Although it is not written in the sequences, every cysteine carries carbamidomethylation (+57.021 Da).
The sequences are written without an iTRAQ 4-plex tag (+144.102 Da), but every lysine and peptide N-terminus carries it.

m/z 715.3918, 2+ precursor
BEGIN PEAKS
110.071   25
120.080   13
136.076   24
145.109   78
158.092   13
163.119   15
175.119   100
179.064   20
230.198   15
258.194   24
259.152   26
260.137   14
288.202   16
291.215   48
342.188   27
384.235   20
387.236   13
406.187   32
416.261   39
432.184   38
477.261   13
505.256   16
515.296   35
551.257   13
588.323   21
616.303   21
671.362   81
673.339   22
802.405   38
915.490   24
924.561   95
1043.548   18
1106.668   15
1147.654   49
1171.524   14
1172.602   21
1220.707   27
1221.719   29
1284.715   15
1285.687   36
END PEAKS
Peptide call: LEQLSPSDLQR
Confidence: firm
Formula: C58[13C]3H104N17[15N]O21; Precursor mass error: -0.3 ppm; Matched intensity: 33%; Backbone bonds with an ion: 6 of 10; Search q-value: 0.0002; Protein match: Protein adenylyltransferase SelO, mitochondrial (Selenoo, Q9DBC0); Observed mass: 1428.769 Da
Peak identities:
| m/z | ion |
|---|---|
| 145.109 | intact tag |
| 158.092 | y1-NH3 |
| 175.119 | y1 |
| 230.198 | a1 |
| 258.194 | b1 |
| 387.236 | b2 |
| 416.261 | y3 |
| 515.296 | b3 |
| 802.405 | y7 |
| 915.490 | y8 |
| 1043.548 | y9 |

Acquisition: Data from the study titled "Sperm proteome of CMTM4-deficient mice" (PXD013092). Source species: Mus musculus. Recorded for this sample: material: sperm; itraq mix: Cmtm4 knockout and wild type. Proteins were subjected to digestion with trypsin. Mass spectrometer: Q Exactive.